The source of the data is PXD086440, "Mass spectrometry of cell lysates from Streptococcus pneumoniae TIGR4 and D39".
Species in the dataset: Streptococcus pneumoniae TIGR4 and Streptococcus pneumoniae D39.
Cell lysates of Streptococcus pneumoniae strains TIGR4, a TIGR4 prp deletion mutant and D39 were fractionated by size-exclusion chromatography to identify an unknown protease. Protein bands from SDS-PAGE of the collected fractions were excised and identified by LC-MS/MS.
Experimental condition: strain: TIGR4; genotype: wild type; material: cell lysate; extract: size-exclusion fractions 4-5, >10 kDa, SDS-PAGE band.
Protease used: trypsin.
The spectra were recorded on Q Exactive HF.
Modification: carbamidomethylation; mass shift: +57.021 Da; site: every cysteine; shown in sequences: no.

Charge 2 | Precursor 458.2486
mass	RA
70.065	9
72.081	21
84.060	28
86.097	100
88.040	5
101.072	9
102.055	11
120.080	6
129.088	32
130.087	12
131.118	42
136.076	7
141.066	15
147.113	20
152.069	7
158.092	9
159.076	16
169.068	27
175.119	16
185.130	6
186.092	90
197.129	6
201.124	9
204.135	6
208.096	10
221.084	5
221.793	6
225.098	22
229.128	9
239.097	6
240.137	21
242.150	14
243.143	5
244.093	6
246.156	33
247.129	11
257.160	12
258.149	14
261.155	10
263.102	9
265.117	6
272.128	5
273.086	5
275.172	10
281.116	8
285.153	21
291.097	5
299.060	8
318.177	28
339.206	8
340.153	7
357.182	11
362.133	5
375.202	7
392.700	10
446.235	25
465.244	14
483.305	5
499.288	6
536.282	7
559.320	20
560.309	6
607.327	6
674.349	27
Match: LQDLAEAR [high, 99%]
Modified residues: none; Molecular formula: C38H66N12O14; Theoretical neutral mass: 914.4821 Da; Precursor mass error: +0.5 ppm; Share of listed intensity explained: 32%; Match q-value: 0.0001; From protein: Hydroxymethylglutaryl-CoA synthase (mvaS, A0A0H2ZLW5); Position in protein: 27-34; Species: Streptococcus pneumoniae; Order not fixed by the main ion series: L1-Q2
Labelled peaks: imm(L/I) = 86.097, imm(D) = 88.040, imm(Q) = 101.072, imm(E) = 102.055, y(1)-17 = 158.092, y(1) = 175.119, y(2)-17 = 229.128, b(2) = 242.150, y(2) = 246.156, b(3)-17 = 340.153, b(3) = 357.182, y(3) = 375.202, y(7)-18^2 = 392.700, y(4) = 446.235, y(5) = 559.320, y(6) = 674.349